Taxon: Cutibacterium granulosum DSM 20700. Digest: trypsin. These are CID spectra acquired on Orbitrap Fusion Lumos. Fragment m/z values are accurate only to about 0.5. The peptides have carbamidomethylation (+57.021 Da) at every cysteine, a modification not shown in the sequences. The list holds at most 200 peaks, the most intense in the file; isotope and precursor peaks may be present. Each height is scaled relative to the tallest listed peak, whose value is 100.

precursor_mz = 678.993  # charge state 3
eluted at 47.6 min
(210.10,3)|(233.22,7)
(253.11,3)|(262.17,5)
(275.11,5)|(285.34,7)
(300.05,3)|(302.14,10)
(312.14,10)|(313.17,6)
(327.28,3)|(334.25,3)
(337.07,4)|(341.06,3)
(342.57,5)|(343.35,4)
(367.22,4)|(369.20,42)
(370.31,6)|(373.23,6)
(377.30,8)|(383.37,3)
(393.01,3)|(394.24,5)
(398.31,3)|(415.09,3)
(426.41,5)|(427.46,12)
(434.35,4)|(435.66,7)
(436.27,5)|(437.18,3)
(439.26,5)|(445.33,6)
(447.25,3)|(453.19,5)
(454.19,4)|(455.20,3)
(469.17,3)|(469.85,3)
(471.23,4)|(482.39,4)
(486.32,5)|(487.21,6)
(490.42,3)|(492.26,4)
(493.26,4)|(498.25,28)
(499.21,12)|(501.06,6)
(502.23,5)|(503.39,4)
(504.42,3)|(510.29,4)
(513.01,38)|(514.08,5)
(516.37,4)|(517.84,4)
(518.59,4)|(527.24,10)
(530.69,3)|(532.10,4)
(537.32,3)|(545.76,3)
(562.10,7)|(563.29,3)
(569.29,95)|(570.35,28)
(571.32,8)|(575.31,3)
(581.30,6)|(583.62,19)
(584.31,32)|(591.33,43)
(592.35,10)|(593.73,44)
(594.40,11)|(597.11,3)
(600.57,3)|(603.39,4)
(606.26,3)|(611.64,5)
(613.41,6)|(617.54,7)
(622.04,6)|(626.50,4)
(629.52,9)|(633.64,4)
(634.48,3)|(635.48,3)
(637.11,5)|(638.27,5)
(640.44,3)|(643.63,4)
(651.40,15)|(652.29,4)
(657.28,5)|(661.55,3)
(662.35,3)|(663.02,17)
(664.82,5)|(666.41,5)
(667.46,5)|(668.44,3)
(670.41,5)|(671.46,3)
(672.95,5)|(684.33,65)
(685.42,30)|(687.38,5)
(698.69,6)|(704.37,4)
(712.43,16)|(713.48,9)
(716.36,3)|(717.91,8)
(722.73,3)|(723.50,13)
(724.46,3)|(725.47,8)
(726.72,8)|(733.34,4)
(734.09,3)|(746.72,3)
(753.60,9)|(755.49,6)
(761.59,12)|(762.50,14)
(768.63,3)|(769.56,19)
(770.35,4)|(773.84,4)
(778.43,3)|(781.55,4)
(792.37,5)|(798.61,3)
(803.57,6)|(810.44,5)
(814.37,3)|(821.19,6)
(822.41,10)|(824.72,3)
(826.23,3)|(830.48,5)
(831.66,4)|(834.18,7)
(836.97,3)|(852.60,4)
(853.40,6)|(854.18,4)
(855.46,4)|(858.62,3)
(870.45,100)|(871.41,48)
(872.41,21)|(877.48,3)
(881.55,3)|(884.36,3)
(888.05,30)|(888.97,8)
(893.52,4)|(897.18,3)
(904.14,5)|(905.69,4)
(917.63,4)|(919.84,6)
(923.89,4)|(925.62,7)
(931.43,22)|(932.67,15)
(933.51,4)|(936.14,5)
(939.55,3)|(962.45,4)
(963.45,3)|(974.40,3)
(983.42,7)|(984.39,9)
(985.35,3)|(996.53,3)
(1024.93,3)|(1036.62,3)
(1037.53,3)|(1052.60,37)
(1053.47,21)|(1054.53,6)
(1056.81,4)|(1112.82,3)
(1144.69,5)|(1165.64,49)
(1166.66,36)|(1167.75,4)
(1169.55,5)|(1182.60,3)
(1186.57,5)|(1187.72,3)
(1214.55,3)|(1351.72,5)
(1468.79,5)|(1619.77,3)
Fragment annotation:
a2	233.22
y2	312.14
y3	369.20
y3 isotope	370.31
y4	498.25
y4 isotope	499.21
b9++	527.24
y5	569.29
y5 isotope	570.35
b10++	583.62
b5	584.31
y6	684.33
y6 isotope	685.42
b6	712.43
b6 isotope	713.48
b13++	769.56
y7	870.45
y7 isotope	871.41
y15++	888.05
y8	983.42
b9	1052.60
b9 isotope	1053.47
b10	1165.64
b10 isotope	1166.66
y9	1169.55
b11	1351.72
Candidate peptides:
1) FIDHAQGPWIWDAEGHR, 0.99
Modifications: none
Theoretical neutral mass: 2033.9496 Da
Share of listed intensity explained: 44%
Bonds covered: 11 of 16
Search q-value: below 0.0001